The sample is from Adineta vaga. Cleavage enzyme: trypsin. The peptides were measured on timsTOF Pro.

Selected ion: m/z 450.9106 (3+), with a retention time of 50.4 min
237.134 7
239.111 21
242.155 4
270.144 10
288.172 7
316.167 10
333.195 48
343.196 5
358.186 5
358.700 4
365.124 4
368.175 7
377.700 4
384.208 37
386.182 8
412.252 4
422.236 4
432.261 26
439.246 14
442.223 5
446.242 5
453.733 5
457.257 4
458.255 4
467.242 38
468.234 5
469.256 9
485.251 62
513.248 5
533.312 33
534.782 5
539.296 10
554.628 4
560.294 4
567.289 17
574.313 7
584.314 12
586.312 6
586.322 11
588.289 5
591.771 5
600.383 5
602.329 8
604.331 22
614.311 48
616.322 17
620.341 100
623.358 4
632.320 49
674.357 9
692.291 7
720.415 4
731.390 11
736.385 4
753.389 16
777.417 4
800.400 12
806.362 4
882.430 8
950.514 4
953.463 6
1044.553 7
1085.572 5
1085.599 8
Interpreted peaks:
333.195	y2+
432.261	y3+
533.312	y4+
620.341	y5+
602.329	y10++
485.251	b4+
632.320	b5+
731.390	b6+
316.167	y2-NH3+
467.242	b4-H2O+
614.311	b5-H2O+
457.257	a4+
237.134	internal-VH
368.175	internal-HTF-H2O
386.182	internal-HTF
Rank 1: FVHTFVSTVWK [high, 99%]
Elemental formula: C67H95N15O15
Calculated monoisotopic mass: 1349.7132 Da
Mass error: -2.4 ppm
Intensity explained: 54%
Precursor neutral mass: 1349.710 Da
Order taken from the database: V2-T4, W10-K11